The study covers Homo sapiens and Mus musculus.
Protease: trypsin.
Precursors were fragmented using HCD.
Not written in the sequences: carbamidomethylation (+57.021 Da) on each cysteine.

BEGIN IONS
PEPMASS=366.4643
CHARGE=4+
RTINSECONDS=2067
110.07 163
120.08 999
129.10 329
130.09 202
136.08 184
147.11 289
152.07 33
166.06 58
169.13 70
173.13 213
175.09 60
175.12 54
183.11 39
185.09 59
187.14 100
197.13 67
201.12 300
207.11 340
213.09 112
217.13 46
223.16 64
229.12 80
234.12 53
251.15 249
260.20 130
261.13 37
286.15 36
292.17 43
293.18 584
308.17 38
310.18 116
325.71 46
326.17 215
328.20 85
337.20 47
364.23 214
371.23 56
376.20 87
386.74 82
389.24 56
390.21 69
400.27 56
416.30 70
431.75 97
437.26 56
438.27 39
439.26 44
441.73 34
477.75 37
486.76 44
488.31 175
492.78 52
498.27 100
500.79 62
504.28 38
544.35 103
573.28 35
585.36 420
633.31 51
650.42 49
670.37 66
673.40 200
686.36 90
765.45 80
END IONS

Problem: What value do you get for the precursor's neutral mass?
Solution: 1461.828 Da, from (m/z − 1.00728) × 4.

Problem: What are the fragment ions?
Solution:
m/z 147.11: y1 +K
m/z 544.35: y4 +QLR
m/z 673.40: y5 +E
m/z 337.20: y5(2+)
m/z 386.74: y6(2+) +V
m/z 437.26: y7(2+) +T
m/z 251.15: b2 +IH
m/z 364.23: b3 +L
m/z 129.10: y1-18
m/z 130.09: y1-17
m/z 328.20: y5-18(2+)
m/z 492.78: y8-18(2+)
m/z 223.16: a2
m/z 110.07: immonium H

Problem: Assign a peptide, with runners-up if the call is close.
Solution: IHLPETVEQLRK, 98%

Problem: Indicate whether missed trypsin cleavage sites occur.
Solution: 1, on the C-terminal side of R11.